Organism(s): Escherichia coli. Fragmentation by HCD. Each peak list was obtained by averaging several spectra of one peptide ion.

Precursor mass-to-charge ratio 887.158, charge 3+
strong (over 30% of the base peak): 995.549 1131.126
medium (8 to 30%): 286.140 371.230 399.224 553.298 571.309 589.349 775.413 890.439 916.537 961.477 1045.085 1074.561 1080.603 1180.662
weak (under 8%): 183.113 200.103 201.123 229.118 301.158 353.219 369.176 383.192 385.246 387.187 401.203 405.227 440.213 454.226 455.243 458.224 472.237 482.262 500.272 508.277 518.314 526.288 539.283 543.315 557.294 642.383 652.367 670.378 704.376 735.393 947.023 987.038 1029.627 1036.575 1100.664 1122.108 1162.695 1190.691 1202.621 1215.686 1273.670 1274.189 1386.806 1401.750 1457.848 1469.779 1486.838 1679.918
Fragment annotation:
183.113  int VT-H2O
200.103  int AQ
201.123  int VT
229.118  int EV
286.140  int GEV
371.230  a4
387.187  int GEVT
399.224  b4
401.203  int EVTA
405.227  y3
472.237  y9-H2O++
482.262  b5-H2O
500.272  b5
518.314  y4
543.315  a6
553.298  b6-H2O
571.309  b6
589.349  y5
642.383  a7
652.367  b7-H2O
670.378  b7
704.376  y6
735.393  y14++
775.413  y7
890.439  y8
947.023  y18++
961.477  y9
987.038  y19-NH3++
995.549  y19++
1036.575  y20-NH3++
1045.085  y20++
1074.561  y10
1080.603  y21++
1131.126  y22++
1162.695  a12
1180.662  y23++
1190.691  b12
1202.621  y11
1386.806  b14
1457.848  b15
1469.779  y14
1679.918  y16
Peptide candidates:
  LGEVTAVPGRPIPVAQLADADALMVR (0.99)
Elemental formula: C117H199N33O35S | Monoisotopic mass: 2658.4527 Da | Explained intensity: 84% | Cleavages seen: 18 of 25 | Source protein: Erythronate-4-phosphate dehydrogenase (pdxB, P05459) | Protein positions: 19-44 | Protein's organism: Escherichia coli | Order taken from the database: L1-E3, G9-R10, P11-I12, P13-V14, M24-R26